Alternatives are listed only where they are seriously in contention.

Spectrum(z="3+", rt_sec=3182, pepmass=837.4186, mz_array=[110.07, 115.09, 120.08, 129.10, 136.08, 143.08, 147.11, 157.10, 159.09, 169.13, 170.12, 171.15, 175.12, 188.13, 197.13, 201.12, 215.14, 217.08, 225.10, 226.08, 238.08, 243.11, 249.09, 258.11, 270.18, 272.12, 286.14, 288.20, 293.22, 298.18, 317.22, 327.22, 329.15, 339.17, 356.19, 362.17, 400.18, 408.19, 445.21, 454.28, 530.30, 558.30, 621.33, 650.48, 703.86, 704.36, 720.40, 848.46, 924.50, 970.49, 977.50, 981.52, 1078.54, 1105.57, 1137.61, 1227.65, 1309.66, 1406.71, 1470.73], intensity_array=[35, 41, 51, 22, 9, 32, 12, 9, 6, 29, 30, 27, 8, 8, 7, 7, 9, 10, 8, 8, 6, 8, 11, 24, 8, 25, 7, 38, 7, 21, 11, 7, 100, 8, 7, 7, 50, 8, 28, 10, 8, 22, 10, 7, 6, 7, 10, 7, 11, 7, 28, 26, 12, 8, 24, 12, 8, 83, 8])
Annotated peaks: 147.11 -> y(1) +K, 317.22 -> y(3) +AV, 454.28 -> y(4) +H, 924.50 -> y(8), 981.52 -> y(9) +G, 1137.61 -> y(11) +GV, 1309.66 -> y(13) +GD, 1406.71 -> y(14) +P, 703.86 -> y(14)^2, 143.08 -> b(1) +(+43.01)-V, 272.12 -> b(2) +E, 329.15 -> b(3) +G, 400.18 -> b(4) +A, 129.10 -> y(1)-H2O, 115.09 -> a(1), 157.10 -> internal-GV, 169.13 -> internal-PV-CO, 197.13 -> internal-PV, 201.12 -> internal-VT, 249.09 -> internal-TM(+15.99), 258.11 -> internal-EGA, 298.18 -> internal-PVT, 362.17 -> internal-TM(+15.99)L, 445.21 -> internal-PVTM(+15.99), 558.30 -> internal-PVTM(+15.99)L, 110.07 -> Imm-H, 120.08 -> Imm-F, 704.36 -> y(14)^2 iso1
ID: (+43.01)-VEGAFPVTM(+15.99)LPGDGVGPELMHAVK
Certainty: fairly confident
Molecular formula: C111H176N28O34S2; Matched intensity: 68%; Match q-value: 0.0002; Protein: Isocitrate dehydrogenase [NAD] subunit, mitochondrial (Idh3b, Q91VA7); Neutral mass: 2509.234 Da

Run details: The sample is from Mus musculus. A biotinylated, photoreactive chemoproteomics probe mimicking the osteogenic oxysterol 20(S)-hydroxycholesterol was used to map its protein interactors in membranes of living mouse fibroblasts. Probe pulldowns with competition by 20(S)-hydroxycholesterol and related sterols were quantified by TMT multiplexing or label-free analysis. Sample conditions: strain: NIH3T3; material: cell lysate; extract: biotinylated 20(S)-hydroxycholesterol probe pulldown. Digestion enzyme: trypsin. MS/MS fragmentation: HCD.